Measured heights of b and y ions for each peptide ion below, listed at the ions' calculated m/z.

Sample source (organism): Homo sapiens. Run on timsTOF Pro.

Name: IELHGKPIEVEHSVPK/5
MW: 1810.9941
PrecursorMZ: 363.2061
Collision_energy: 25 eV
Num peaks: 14
243.134 66 b2+
244.166 100 y2+
430.266 43 y4+
462.743 46 y8++
493.277 11 b4+
550.298 52 b5+
567.325 58 y5+
678.393 62 b6+
691.875 39 b12++
696.367 23 y6+
775.446 43 b7+
795.436 86 y7+
833.452 42 b15++
924.479 22 y8+

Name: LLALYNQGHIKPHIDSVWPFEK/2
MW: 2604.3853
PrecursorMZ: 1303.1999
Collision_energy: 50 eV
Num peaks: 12
411.297 72 b4+
423.224 76 y3+
520.277 100 y4+
706.356 91 y5+
892.456 69 y7+
1007.483 78 y8+
1010.542 38 b9+
1123.626 31 b10+
1251.721 18 b11+
1354.679 65 y11+
1482.774 66 y12+
1595.858 40 y13+

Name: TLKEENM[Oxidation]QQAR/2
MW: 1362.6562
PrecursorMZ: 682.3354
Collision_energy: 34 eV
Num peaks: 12
246.156 21 y2+
343.234 23 b3+
374.215 47 y3+
472.277 55 b4+
502.273 11 y4+
601.319 100 b5+
649.309 46 y5+
715.362 23 b6+
763.352 98 y6+
892.394 53 y7+
1021.437 77 y8+
1149.532 45 y9+

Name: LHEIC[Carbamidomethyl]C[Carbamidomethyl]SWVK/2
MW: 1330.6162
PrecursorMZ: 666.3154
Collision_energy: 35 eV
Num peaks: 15
251.150 100 b2+
380.193 91 b3+
432.261 62 y3+
493.277 69 b4+
519.293 32 y4+
653.308 32 b5+
679.323 24 y5+
813.338 57 b6+
839.354 64 y6+
900.370 22 b7+
952.438 78 y7+
1081.480 78 y8+
1086.450 47 b8+
1185.518 56 b9+
1218.539 11 y9+

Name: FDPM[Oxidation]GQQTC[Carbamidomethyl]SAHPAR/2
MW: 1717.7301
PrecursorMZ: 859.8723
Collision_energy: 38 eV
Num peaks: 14
343.209 100 y3+
480.268 32 y4+
507.191 65 b4+
551.305 20 y5+
564.212 30 b5+
638.337 19 y6+
692.271 44 b6+
798.368 20 y7+
820.329 47 b7+
899.415 17 y8+
1027.474 9 y9+
1155.532 39 y10+
1212.554 35 y11+
1376.536 34 b12+

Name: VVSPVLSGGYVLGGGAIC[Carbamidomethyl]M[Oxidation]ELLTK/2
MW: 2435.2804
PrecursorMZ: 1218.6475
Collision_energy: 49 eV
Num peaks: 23
199.144 39 b2+
248.160 67 y2+
361.245 50 y3+
383.229 21 b4+
482.297 38 b5+
595.381 100 b6+
603.371 39 y5+
682.413 41 b7+
739.435 16 b8+
750.407 8 y6+
796.456 20 b9+
910.437 74 y7+
959.520 61 b10+
1023.521 39 y8+
1058.588 58 b11+
1151.580 16 y10+
1171.672 26 b12+
1208.601 36 y11+
1228.694 37 b13+
1265.623 20 y12+
1378.707 36 y13+
1413.774 18 b16+
1477.775 15 y14+

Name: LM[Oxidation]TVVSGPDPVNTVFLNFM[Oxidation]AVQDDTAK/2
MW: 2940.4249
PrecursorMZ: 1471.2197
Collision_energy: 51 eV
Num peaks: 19
319.198 46 y3+
362.174 35 b3+
434.225 97 y4+
461.243 86 b4+
549.251 57 y5+
560.311 39 b5+
647.343 66 b6+
677.310 66 y6+
704.365 58 b7+
847.416 57 y8+
916.444 54 b9+
994.451 47 y9+
1112.566 31 b11+
1141.519 47 y10+
1255.562 50 y11+
1368.646 32 y12+
1515.715 59 y13+
1614.783 100 y14+
1686.877 32 b16+

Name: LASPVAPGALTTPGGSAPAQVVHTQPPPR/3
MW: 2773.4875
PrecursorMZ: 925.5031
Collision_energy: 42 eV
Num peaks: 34
272.160 28 b3+
272.172 32 y2+
369.213 39 b4+
369.224 22 y3+
466.277 43 y4+
468.282 28 b5+
515.793 54 y9++
539.319 100 b6+
594.336 23 y5+
636.372 12 b7+
663.867 63 y12++
693.393 18 b8+
695.383 43 y6+
699.386 33 y13++
764.430 23 b9+
832.442 38 y7+
848.450 27 y17++
877.514 22 b10+
898.974 41 y18++
931.511 24 y8+
949.498 69 y19++
1006.040 25 y20++
1030.579 36 y9+
1070.069 33 y22++
1079.609 24 b12+
1118.595 69 y23++
1154.114 27 y24++
1155.116 35 b25++
1158.638 11 y10+
1203.642 13 b26++
1203.648 44 y25++
1252.174 29 y26++
1295.690 24 y27++
1326.728 11 y12+

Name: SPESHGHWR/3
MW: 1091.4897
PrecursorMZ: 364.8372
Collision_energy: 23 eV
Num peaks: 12
278.143 42 y4++
314.135 30 b3+
346.672 49 y5++
361.198 100 y2+
390.188 69 y6++
454.710 52 y7++
498.257 44 y3+
503.236 66 y8++
555.279 68 y4+
692.338 27 y5+
779.370 18 y6+
908.412 14 y7+

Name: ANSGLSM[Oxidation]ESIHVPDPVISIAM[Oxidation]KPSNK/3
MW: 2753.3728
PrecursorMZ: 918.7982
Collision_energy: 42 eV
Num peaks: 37
330.141 83 b4+
348.188 40 y3+
396.208 100 y7++
443.225 35 b5+
445.241 81 y4+
452.750 75 y8++
496.266 42 y9++
552.808 46 y10++
572.259 68 b11++
573.336 40 y5+
621.793 65 b12++
650.868 24 y12++
708.382 61 y13++
720.371 66 y6+
727.833 75 b14++
756.908 77 y14++
791.408 76 y7+
806.335 9 b8+
806.442 52 y15++
825.893 46 b16++
874.972 43 y16++
882.435 66 b17++
893.367 28 b9+
904.492 37 y8+
925.951 69 b18++
991.524 31 y9+
1006.451 19 b10+
1039.551 46 y19++
1104.608 28 y10+
1143.510 38 b11+
1156.585 83 y21++
1213.127 19 y22++
1241.638 43 y23++
1242.578 39 b12+
1300.729 18 y12+
1454.658 37 b14+
1512.809 32 y14+

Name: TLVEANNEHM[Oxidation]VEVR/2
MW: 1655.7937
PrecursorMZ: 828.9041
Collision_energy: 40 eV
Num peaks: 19
215.139 13 b2+
314.207 63 b3+
403.230 58 y3+
443.250 100 b4+
502.298 83 y4+
514.287 72 b5+
628.330 37 b6+
649.334 71 y5+
742.373 58 b7+
786.393 28 y6+
871.416 61 b8+
915.435 49 y7+
1008.474 70 b9+
1029.478 99 y8+
1143.521 12 y9+
1155.510 52 b10+
1254.578 27 b11+
1343.601 29 y11+
1442.669 11 y12+

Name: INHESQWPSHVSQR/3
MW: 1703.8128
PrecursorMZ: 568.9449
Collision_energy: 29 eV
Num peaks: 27
303.178 13 y2+
313.672 18 y5++
357.188 40 y6++
365.193 17 b3+
390.210 40 y3+
405.714 40 y7++
489.278 45 y4+
494.236 18 b4+
496.733 19 b8++
498.754 15 y8++
562.783 31 y9++
581.268 9 b5+
606.299 41 y10++
608.778 23 b10++
626.337 29 y5+
658.313 20 b11++
670.821 8 y11++
709.326 27 b6+
713.369 31 y6+
739.350 16 y12++
796.372 14 y13++
810.422 100 y7+
895.406 3 b7+
992.458 24 b8+
996.501 9 y8+
1079.490 6 b9+
1211.592 7 y10+

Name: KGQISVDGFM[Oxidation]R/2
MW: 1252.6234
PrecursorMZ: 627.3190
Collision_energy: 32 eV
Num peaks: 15
314.182 38 b3+
322.154 55 y2+
427.266 89 b4+
469.223 48 y3+
514.298 18 b5+
526.244 80 y4+
613.367 55 b6+
641.271 82 y5+
728.394 40 b7+
740.340 71 y6+
785.415 63 b8+
827.372 100 y7+
940.456 45 y8+
1068.514 34 y9+
1125.536 32 y10+